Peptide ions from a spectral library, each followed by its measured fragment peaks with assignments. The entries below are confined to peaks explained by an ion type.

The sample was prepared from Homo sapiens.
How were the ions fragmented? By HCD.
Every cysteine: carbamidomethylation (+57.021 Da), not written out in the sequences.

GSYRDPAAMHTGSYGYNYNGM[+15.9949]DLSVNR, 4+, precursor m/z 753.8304
110.072=8 <imm H>
136.076=84 <imm Y>
175.119=18 <y1>
272.135=16 <y2-NH3>
278.113=4 <internal YN>
289.162=27 <y2>
320.089=5 <internal GM[+15.9949]D>
388.230=21 <y3>
425.708=4 <y7^2+>
458.236=7 <y4-NH3>
464.222=4 <b4>
475.262=100 <y4>
543.742=8 <b10^2+>
579.252=47 <b5>
588.347=50 <y5>
594.272=6 <b11^2+>
613.776=5 <b12-H2O^2+>
614.273=5 <b12-H2O^2+ isotope>
657.291=15 <b13-H2O^2+>
666.294=5 <b13^2+>
703.372=45 <y6>
747.821=5 <b14^2+>
767.330=14 <b15-H2O^2+>
776.337=26 <b15^2+>
786.405=5 <y7-CH4SO>
843.431=14 <y8-CH4SO>
857.868=6 <b16^2+>
907.429=15 <y8>
914.890=39 <b17^2+>
949.424=27 <b9>
957.470=13 <y9-CH4SO>
1021.470=5 <y9>
1086.481=13 <b10>
Estimated confidence: confident

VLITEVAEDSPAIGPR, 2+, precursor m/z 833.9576
185.093=3 <internal SP>
185.166=18 <a2>
197.129=3 <internal IT-H2O>
201.124=4 <internal EV-CO>
213.161=45 <b2>
215.140=4 <internal IT>
229.119=7 <internal EV>
231.098=16 <internal TE>
272.170=4 <y2>
326.246=5 <b3>
329.195=27 <y3>
330.166=15 <internal TEV>
344.186=5 <internal ITE>
427.293=5 <b4>
457.267=4 <internal LITE>
538.325=7 <b5-H2O>
556.336=20 <b5>
610.369=28 <y6>
655.407=6 <b6>
697.400=47 <y7>
726.439=5 <b7>
812.426=34 <y8>
941.470=48 <y9>
1012.512=100 <y10>
1111.576=56 <y11>
1240.624=25 <y12>
1341.672=43 <y13>
1454.765=8 <y14>
Estimated confidence: confident

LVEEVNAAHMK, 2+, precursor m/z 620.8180
110.071=7 <imm H>
129.101=6 <y1-H2O>
130.086=2 <y1-NH3>
147.112=2 <y1>
185.164=100 <a2>
201.122=8 <internal VE-CO>
209.102=2 <internal AH>
213.159=37 <b2>
214.117=2 <internal VN>
229.117=8 <internal VE>
231.095=2 <internal EE-CO>
241.080=8 <internal EE-H2O>
259.091=11 <internal EE>
269.105=11 <internal HM>
278.151=11 <y2>
280.140=2 <internal AAH>
340.145=9 <internal VEE-H2O>
342.198=7 <b3>
358.159=8 <internal VEE>
385.700=3 <y7^2+>
394.181=7 <internal NAAH>
411.178=2 <internal AAHM>
415.210=25 <y3>
441.214=3 <y8-H2O^2+>
471.243=6 <b4>
486.248=17 <y4>
505.736=9 <y9-H2O^2+>
506.234=11 <y9-NH3^2+>
514.745=6 <y9^2+>
557.277=13 <y5>
564.276=2 <y10^2+>
654.300=7 <y6-NH3>
671.325=35 <y6>
770.391=28 <y7>
881.427=2 <y8-H2O>
899.437=23 <y8>
1010.475=17 <y9-H2O>
1011.459=9 <y9-NH3>
1028.476=66 <y9>
1127.556=3 <y10>
Estimated confidence: confident